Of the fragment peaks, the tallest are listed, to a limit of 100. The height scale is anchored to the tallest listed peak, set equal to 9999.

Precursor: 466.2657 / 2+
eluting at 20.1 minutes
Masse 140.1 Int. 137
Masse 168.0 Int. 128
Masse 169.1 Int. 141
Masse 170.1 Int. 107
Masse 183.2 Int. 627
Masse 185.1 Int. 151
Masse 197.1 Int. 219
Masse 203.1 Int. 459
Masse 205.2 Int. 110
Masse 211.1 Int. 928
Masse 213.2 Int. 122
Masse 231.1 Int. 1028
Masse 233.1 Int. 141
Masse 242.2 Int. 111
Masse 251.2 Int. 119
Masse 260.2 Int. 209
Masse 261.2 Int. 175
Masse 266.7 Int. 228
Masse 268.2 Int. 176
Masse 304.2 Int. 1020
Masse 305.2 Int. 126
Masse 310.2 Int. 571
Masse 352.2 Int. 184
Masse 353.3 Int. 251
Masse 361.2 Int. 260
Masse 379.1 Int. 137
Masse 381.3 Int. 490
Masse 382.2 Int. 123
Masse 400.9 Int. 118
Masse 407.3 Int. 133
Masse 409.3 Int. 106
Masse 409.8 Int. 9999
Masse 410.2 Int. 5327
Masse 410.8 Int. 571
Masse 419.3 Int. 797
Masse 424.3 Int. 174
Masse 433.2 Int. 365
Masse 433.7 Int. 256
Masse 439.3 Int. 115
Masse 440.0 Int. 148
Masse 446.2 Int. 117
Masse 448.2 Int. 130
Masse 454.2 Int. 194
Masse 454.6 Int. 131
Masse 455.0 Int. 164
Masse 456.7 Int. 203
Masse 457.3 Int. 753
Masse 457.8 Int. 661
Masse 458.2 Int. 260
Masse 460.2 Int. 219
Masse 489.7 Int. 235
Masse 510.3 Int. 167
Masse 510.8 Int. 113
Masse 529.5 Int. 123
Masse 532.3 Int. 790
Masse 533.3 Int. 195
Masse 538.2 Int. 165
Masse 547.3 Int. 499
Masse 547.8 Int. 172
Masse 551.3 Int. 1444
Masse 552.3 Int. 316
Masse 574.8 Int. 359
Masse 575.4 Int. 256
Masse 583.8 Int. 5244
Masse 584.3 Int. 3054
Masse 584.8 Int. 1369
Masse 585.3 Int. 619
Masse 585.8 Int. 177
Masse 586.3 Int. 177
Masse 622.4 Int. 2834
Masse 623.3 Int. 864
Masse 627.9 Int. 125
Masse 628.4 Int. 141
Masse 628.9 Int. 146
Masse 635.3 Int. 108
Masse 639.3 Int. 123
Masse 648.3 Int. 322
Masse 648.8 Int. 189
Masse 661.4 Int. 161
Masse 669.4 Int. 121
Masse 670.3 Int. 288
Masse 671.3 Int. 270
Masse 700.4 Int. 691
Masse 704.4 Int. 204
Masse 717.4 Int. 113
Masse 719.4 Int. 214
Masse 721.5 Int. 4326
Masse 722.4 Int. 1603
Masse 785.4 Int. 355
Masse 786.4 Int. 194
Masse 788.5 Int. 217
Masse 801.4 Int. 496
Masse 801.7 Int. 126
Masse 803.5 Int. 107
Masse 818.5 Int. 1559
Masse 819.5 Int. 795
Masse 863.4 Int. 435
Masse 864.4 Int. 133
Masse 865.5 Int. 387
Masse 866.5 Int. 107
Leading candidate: LPVASGPYK
Certainty: 0.99
Mass error: -0.7 ppm
Explained intensity: 44%
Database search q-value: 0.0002
From protein: Extracellular solute-binding protein, family 5 (Blon_0834, B7GQ56)
Position in protein: 213-221
Protein's organism: Bifidobacterium longum
Residues the ladder does not order: V3-A4, S5-Y8
Assignments: 183.2 [a(2)], 211.1 [b(2)], 353.3 [a(4)], 361.2 [y(7)^2], 381.3 [b(4)], 382.2 [b(4) M+1], 409.8 [y(8)^2], 457.3 [prec-H2O^2], 551.3 [y(5)], 552.3 [y(5) M+1], 622.4 [y(6) or b(7)], 704.4 [y(7)-NH3], 721.5 [y(7)], 722.4 [y(7) M+1], 785.4 [b(8)], 786.4 [b(8) M+1], 801.4 [y(8)-NH3], 818.5 [y(8)], 819.5 [y(8) M+1]

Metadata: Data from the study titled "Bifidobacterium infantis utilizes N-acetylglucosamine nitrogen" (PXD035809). The study's record names Bifidobacterium longum subsp. infantis and Bifidobacterium longum subsp. infantis ATCC 15697 = JCM 1222 = DSM 20088. Mid-exponential cell pellets, PBS-washed, lysed in SDS and sonicated; S-Trap reduction, alkylation and trypsin digestion; ZipTip C18 cleanup; Easy-nLC 1000 nanoLC on Orbitrap Fusion, label-free, PEAKS search with 15N as a variable modification. Sample conditions: strain: ATCC 15697 (UMA 272); material: cells; medium: modified MRS with L-cysteine 0.03% only; time: mid-exponential phase. Cleavage enzyme: trypsin. Instrument | Orbitrap Fusion. The fragment scans are low resolution (about ±0.5 m/z).